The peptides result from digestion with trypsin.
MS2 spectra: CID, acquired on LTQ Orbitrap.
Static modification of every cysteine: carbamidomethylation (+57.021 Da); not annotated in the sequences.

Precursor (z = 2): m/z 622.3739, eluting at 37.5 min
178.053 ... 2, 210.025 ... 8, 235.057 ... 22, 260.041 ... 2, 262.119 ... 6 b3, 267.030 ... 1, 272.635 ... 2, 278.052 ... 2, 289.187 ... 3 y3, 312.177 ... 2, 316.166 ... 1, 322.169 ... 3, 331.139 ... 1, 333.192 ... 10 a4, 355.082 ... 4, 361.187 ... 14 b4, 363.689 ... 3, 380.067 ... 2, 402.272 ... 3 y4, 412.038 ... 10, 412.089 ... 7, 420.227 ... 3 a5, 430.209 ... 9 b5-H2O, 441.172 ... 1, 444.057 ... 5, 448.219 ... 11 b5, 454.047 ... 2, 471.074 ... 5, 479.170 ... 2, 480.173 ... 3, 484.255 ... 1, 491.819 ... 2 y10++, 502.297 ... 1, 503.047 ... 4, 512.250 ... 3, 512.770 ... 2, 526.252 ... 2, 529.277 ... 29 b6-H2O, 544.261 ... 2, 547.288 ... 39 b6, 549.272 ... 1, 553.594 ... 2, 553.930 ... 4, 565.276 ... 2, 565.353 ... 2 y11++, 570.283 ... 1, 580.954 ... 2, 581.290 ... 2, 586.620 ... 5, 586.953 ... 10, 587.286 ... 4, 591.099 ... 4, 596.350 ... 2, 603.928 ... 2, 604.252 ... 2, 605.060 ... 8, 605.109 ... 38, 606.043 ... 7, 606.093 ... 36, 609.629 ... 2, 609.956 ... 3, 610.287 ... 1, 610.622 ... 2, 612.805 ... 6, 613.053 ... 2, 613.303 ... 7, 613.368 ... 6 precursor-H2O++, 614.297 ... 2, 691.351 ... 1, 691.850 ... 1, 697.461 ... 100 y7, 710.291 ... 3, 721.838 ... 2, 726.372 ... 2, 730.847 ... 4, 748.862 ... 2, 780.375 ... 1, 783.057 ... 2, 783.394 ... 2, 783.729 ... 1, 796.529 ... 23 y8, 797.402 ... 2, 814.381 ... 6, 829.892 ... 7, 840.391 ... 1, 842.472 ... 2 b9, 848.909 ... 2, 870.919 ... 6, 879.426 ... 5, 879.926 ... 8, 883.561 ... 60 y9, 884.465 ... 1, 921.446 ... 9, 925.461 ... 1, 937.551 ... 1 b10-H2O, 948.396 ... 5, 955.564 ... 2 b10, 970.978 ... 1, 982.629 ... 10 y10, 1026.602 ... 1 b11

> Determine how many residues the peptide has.
The peptide is 13 residues long.

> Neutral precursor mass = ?
1242.733 Da, which is the difference m/z − 1.00728 multiplied by 2.

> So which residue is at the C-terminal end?
Lysine (K).

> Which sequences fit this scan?
GGFVSVPVVIAAK
Est. probability: 0.99